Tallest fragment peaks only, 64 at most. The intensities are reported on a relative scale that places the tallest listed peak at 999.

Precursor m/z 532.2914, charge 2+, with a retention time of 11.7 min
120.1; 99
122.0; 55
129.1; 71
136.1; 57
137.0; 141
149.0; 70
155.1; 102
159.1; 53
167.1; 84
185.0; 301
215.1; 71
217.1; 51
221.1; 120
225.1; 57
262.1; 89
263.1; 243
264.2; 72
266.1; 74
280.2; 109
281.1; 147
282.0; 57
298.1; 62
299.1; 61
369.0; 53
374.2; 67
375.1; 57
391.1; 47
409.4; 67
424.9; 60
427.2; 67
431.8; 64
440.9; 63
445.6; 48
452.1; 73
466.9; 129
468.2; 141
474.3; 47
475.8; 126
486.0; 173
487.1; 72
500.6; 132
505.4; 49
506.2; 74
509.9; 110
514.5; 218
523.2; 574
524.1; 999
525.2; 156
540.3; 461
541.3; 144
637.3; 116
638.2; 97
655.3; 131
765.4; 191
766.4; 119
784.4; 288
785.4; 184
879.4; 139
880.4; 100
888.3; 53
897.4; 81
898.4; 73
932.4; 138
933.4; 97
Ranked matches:
  IR(+10.01)EDLQNR(+10.01) - firm, 99%
Formula: C30[13C]12H74N8[15N]8O15
Monoisotopic mass: 1062.5685 Da
Precursor error: -0.2 ppm
Bond coverage: 7 of 7
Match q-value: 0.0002
Measured neutral mass: 1062.568 Da
Peak labels:
185.0  y1
427.2  y3
540.3  y4
655.3  y5
784.4  y6
475.8  y7^2
280.2  b2
637.3  b5
765.4  b6
879.4  b7
167.1  y1-H2O
281.1  y2-H2O
466.9  y7-H2O^2
262.1  b2-H2O
263.1  b2-NH3
391.1  b3-H2O
506.2  b4-H2O
523.2  p-H2O^2
541.3  y4 iso1
785.4  y6 iso1
880.4  b7 iso1

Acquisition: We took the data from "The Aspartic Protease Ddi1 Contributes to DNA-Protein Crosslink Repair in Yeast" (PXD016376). Derived from Saccharomyces cerevisiae. The sample: material: chromatin fraction. Protease for the digest: trypsin. Spectra from Orbitrap Fusion, fragmentation method HCD. Fragment tolerance: 0.5 m/z.